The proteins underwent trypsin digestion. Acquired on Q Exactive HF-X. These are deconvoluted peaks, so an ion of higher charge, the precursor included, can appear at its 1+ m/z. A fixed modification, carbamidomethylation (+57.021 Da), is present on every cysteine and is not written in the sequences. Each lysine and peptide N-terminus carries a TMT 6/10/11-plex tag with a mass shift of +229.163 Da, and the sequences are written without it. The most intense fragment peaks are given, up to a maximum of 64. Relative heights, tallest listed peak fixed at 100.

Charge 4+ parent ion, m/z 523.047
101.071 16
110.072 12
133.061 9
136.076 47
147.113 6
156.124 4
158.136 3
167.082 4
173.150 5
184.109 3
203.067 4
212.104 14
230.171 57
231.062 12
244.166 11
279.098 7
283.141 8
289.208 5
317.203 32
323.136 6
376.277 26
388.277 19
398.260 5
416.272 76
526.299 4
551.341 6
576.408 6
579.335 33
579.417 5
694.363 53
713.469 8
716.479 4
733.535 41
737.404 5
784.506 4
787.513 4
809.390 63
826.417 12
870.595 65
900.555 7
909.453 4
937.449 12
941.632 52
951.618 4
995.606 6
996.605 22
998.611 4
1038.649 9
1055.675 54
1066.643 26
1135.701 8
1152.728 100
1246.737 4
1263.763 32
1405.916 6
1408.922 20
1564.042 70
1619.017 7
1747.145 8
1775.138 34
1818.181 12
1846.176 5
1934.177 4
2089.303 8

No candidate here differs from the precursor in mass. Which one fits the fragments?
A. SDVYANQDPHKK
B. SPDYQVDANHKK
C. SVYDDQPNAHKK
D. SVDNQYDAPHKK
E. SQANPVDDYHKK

Final answer: C, SVYDDQPNAHKK.

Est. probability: 99%
Annotated peaks: 376.277 = y1, 733.535 = y2, 870.595 = y3, 941.632 = y4, 1055.675 = y5, 1152.728 = y6, 317.203 = b1, 416.272 = b2, 579.335 = b3, 694.363 = b4, 809.390 = b5, 937.449 = b6, 1038.649 = y5-NH3, 1135.701 = y6-NH3, 1263.763 = y7-NH3, 398.260 = b2-H2O, 289.208 = a1, 388.277 = a2, 551.341 = a3, 909.453 = a6, 184.109 = internal PN-CO, 203.067 = internal DD-CO, 212.104 = internal PN, 231.062 = internal DD, 279.098 = internal YD, 283.141 = internal PNA, 101.071 = Q immonium, 110.072 = H immonium, 136.076 = Y immonium, 230.171 = tag ion